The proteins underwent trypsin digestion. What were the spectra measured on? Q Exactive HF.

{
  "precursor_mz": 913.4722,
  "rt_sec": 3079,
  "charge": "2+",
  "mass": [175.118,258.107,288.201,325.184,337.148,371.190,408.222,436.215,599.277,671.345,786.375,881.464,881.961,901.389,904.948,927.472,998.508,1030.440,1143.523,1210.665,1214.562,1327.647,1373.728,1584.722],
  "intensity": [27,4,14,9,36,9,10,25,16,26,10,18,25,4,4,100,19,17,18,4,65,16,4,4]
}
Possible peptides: {"KLEQIALEDDYFVSR": 0.99}
Modifications: none | Calculated monoisotopic mass: 1824.9258 Da | Mass error: +2.2 ppm | Matched intensity: 46% | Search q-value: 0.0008 | Precursor neutral mass: 1824.930 Da | Order not fixed by the main ion series: K1-L2, E3-Q4, Y11-S14
Ions assigned: y1+ (175.118), int. EQ (258.107), int. LEQ (371.190), y10-NH3++ (599.277), y5+ (671.345), y6+ (786.375), y7+ (901.389), precursor-NH3++ (904.948), y8+ (1030.440), y9+ (1143.523), y10+ (1214.562), y11+ (1327.647), y13+ (1584.722)